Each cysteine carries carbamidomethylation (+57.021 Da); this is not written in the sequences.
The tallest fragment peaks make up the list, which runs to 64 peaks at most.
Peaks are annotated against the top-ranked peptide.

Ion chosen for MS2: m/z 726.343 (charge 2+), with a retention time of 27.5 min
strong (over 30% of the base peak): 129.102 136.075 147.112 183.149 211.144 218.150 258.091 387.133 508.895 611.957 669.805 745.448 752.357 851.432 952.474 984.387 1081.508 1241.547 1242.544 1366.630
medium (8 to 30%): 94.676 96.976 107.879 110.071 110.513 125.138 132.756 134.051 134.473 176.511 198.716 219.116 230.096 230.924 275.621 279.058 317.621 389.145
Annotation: 147.11 y1; 218.15 y2; 752.36 y6; 851.43 y7; 952.47 y8; 1081.51 y9; 1241.55 y10; 669.81 y11²⁺; 211.14 b2; 129.10 y1-H2O; 183.15 a2; 230.10 internal-PC-CO; 258.09 internal-PC; 387.13 internal-PCE; 136.08 imm Y; 1242.54 y10 iso1
Peptide: LPCETVQENYAK
Confidence in the match: 0.99
PTMs: only the fixed ones
Molecular formula: C62H98N16O22S
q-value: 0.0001
Taxon: Prevotella intermedia

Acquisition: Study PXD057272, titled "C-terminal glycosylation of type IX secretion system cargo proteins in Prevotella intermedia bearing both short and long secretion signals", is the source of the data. Taxonomy: Prevotella intermedia ATCC 25611 = DSM 20706. Experimental condition: strain: ATCC 25611; medium: brain-heart infusion and tryptic soy broth with hemin, vitamin K and cysteine; time: 24 h growth. The proteins had been digested by trypsin. MS instrument: Orbitrap Fusion Lumos.